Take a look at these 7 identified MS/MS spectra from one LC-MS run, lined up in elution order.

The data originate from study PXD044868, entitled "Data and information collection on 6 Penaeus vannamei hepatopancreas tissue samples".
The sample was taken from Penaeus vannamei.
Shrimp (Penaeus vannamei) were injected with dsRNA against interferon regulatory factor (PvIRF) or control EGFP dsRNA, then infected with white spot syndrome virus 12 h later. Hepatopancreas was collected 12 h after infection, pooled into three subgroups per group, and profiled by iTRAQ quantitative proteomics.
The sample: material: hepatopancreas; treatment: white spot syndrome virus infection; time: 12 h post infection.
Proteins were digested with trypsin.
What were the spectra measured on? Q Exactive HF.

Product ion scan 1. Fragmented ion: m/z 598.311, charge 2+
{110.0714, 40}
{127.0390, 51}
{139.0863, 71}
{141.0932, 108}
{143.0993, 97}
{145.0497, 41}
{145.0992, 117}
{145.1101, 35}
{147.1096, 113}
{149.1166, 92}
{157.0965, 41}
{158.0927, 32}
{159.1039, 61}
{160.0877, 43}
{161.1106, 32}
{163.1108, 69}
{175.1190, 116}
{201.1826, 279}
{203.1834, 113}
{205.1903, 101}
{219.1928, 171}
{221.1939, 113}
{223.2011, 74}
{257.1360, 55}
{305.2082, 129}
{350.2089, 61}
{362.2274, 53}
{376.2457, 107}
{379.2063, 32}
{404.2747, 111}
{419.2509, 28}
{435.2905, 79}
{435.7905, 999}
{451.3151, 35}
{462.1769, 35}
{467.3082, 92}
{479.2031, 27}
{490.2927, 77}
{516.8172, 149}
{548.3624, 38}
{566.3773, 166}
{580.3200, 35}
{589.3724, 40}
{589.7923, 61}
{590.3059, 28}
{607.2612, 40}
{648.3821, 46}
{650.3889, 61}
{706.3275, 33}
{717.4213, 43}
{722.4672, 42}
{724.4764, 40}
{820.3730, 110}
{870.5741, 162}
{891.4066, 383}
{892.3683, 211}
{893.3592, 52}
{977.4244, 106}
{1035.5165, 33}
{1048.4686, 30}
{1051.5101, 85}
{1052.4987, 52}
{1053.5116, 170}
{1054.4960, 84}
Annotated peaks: y1+ at 175.1190, y4+ at 479.2031, y5+ at 607.2612, y6+ at 706.3275, y7+ at 820.3730, b1+ at 376.2457, b2+ at 490.2927, b4+ at 717.4213, y1-NH3+ at 158.0927, y4-NH3+ at 462.1769, precursor-NH3++ at 589.7923
Ranking:
* (+304.21)-ANVQC(+57.02)GSR (fairly confident, 90%)
Elemental formula: C40[13C]7H82N17[15N]O16S

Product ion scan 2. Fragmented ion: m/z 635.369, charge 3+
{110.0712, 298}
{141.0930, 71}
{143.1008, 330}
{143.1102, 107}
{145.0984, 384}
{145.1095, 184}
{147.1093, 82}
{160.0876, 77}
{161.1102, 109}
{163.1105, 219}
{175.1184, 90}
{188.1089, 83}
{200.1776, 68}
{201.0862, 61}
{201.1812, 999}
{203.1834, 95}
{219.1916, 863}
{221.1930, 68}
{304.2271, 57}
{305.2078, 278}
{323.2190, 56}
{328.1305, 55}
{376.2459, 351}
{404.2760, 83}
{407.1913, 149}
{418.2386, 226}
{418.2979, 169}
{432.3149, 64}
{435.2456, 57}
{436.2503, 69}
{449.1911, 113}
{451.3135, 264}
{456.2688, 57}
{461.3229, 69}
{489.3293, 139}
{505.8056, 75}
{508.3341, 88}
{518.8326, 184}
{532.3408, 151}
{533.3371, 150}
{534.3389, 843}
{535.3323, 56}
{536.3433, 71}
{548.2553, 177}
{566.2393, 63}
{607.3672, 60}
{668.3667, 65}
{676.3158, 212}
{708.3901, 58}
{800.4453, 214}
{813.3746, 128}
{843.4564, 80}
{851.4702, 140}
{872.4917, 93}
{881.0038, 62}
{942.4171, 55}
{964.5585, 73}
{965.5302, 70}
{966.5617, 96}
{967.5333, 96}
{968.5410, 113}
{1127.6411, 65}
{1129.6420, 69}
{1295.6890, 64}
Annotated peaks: y1+ at 451.3135, y2+ at 508.3341, y3+ at 668.3667, y7++ at 708.3901, b1+ at 376.2459, b2+ at 489.3293, b3++ at 461.3229, b4++ at 518.8326, cleaved tag at 305.2078
Ranking:
* (+304.21)-AIK(+304.21)DAEC(+57.02)GK(+304.21) (fairly confident, 90%)
Elemental formula: C61[13C]21H142N21[15N]3O24S

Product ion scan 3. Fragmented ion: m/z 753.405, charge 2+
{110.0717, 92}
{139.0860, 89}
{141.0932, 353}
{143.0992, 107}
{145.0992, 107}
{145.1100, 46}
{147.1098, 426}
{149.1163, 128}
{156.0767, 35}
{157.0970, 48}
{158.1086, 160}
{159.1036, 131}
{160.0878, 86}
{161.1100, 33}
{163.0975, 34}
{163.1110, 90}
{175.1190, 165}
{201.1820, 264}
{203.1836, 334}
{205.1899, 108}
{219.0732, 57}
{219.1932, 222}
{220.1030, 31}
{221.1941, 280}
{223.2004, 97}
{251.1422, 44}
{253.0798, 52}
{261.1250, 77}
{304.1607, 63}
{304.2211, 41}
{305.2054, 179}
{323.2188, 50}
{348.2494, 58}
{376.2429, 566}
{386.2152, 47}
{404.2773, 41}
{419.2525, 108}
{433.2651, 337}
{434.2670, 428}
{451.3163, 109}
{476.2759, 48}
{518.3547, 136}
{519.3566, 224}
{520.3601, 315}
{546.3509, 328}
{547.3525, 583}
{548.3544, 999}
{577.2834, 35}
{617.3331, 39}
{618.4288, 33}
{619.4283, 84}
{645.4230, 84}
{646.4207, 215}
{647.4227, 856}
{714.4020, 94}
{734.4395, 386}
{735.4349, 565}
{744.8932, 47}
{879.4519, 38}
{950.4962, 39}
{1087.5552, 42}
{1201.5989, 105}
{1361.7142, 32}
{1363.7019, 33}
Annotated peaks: y1+ at 175.1190, y2+ at 304.1607, y7+ at 879.4519, y8+ at 950.4962, y9+ at 1087.5552, b1+ at 419.2525, precursor-NH3++ at 744.8932, Imm-H at 110.0717
Ranking:
* (+304.21)-NHAAYVLEER (fairly confident, 90%)
Elemental formula: C59[13C]7H104N19[15N]O20

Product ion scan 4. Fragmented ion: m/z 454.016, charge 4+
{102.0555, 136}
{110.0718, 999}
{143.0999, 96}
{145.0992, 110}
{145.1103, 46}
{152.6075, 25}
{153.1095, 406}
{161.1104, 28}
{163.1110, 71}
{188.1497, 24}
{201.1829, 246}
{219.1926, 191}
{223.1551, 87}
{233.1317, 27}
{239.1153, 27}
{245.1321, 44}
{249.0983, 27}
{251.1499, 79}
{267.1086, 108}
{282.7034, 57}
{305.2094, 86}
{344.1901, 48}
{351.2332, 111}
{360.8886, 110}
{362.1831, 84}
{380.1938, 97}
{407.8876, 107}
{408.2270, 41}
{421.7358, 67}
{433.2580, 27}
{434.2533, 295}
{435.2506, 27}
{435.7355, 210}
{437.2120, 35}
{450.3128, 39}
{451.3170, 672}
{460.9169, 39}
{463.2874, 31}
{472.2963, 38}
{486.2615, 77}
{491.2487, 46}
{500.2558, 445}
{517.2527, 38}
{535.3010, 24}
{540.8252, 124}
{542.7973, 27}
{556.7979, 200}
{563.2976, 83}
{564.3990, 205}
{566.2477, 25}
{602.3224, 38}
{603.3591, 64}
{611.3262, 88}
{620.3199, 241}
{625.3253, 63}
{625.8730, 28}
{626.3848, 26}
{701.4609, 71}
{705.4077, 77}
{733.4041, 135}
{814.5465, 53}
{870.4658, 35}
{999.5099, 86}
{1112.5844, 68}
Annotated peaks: y1+ at 451.3170, y2+ at 564.3990, y2++ at 282.7034, y3+ at 701.4609, y3++ at 351.2332, y4+ at 814.5465, y5++ at 472.2963, y6++ at 540.8252, y6+++ at 360.8886, y8++ at 625.8730, b1+ at 434.2533, b2+ at 563.2976, b3+ at 620.3199, b4+ at 733.4041, b5+ at 870.4658, b5++ at 435.7355, b6+ at 999.5099, b6++ at 500.2558, b7+ at 1112.5844, b7++ at 556.7979, b8++ at 625.3253, y5-H2O++ at 463.2874, b6-H2O++ at 491.2487, a2+ at 535.3010, a4+ at 705.4077, internal-LH-CO at 223.1551, internal-HE-CO at 239.1153, internal-HE-H2O at 249.0983, internal-LH at 251.1499, internal-HE at 267.1086, internal-LHE-H2O at 362.1831, internal-LHE at 380.1938, internal-EGLH at 437.2120, internal-HELH at 517.2527, Imm-E at 102.0555, Imm-H at 110.0718
Ranking:
* (+304.21)-EEGLHELHIK(+304.21) (confident, 99%)
Elemental formula: C67[13C]14H133N21[15N]2O23

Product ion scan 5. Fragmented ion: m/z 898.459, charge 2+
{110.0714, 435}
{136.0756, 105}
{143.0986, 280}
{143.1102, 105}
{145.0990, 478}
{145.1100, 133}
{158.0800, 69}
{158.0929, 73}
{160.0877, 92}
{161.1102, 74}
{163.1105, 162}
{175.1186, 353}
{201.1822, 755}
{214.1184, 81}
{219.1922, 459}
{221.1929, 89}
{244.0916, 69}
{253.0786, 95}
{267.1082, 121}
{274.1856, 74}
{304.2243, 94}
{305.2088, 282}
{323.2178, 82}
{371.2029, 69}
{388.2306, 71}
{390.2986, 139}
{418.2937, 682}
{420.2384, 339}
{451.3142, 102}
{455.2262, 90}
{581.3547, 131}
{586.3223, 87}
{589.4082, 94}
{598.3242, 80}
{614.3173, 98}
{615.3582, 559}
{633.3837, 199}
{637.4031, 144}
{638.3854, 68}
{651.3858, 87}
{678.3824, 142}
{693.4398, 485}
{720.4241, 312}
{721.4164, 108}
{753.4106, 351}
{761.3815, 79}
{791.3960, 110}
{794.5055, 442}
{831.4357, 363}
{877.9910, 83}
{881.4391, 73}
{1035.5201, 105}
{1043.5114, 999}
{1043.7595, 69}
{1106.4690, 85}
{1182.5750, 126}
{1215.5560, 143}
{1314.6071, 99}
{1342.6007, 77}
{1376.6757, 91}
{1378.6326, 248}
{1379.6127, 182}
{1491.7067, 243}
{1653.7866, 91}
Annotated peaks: y1+ at 175.1186, y8+ at 791.3960, y10+ at 1035.5201, y11+ at 1182.5750, y13+ at 1376.6757, b1+ at 420.2384, b3+ at 614.3173, b4+ at 761.3815, y1-NH3+ at 158.0929, a3+ at 586.3223, Imm-H at 110.0714, cleaved tag at 305.2088
Ranking:
* (+304.21)-DGHFLMGSSNLTGR (fairly confident, 90%)
Elemental formula: C69[13C]7H122N23[15N]O24S

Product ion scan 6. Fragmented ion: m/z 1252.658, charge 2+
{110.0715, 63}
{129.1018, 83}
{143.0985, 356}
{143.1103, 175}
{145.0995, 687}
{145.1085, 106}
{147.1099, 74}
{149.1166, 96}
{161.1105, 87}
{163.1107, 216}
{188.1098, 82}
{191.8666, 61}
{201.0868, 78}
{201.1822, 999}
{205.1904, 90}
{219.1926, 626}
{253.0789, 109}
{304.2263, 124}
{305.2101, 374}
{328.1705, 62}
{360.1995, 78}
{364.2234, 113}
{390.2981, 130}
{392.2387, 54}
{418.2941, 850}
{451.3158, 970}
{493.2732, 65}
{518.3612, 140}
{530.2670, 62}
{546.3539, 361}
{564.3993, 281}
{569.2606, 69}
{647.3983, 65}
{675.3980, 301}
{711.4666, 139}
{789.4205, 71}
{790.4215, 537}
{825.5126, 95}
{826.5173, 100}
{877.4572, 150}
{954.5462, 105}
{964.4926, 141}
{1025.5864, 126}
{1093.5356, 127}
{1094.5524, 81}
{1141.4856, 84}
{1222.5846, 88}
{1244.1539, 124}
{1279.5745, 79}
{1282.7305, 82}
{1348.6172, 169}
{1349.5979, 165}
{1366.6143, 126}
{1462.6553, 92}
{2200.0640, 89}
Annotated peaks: y1+ at 451.3158, y2+ at 564.3993, y3+ at 711.4666, y4+ at 825.5126, y5+ at 954.5462, y6+ at 1025.5864, y9+ at 1282.7305, b1+ at 418.2941, b2+ at 546.3539, b3+ at 675.3980, b4+ at 790.4215, b5+ at 877.4572, b6+ at 964.4926, b7+ at 1093.5356, b8+ at 1222.5846, b9+ at 1279.5745, b10+ at 1366.6143, b10-H2O+ at 1348.6172, b10-NH3+ at 1349.5979, a1+ at 390.2981, a2+ at 518.3612, a3+ at 647.3983, precursor-NH3++ at 1244.1539, internal-AE at 201.0868, cleaved tag at 305.2101, y4+ 13C at 826.5173
Ranking:
* (+304.21)-LQEDSSEEGSIAENFLK(+304.21) (confident, 99%)
Elemental formula: C94[13C]14H174N26[15N]2O39

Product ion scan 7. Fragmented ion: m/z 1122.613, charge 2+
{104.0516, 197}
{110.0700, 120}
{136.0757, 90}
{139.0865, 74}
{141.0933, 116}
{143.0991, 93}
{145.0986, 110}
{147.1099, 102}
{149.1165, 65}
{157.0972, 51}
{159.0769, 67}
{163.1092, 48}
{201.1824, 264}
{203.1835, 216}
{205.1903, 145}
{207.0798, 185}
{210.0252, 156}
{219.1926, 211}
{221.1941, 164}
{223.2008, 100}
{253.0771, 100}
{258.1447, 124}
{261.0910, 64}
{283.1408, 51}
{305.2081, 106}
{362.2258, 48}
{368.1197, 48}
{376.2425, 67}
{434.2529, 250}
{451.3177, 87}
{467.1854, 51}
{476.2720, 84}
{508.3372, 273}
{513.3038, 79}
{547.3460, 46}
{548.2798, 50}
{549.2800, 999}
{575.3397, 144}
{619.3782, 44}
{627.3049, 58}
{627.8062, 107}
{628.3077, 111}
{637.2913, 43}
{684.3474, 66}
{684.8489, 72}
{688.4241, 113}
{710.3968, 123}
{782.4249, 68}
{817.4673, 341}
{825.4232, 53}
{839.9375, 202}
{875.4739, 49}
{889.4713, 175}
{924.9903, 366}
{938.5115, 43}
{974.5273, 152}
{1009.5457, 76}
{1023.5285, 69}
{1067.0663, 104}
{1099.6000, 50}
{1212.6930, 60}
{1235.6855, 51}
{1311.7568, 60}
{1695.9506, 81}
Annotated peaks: y1+ at 451.3177, y2+ at 508.3372, y4+ at 710.3968, y5+ at 825.4232, y6+ at 938.5115, y7+ at 1009.5457, y13+ at 1695.9506, b1+ at 434.2529, b2+ at 549.2800, b6+ at 1023.5285, b8+ at 1235.6855, Imm-Y at 136.0757
Ranking:
* (+304.21)-EDPYTLVIALDSDGK(+304.21) (confident, 99%)
Elemental formula: C86[13C]14H162N22[15N]2O33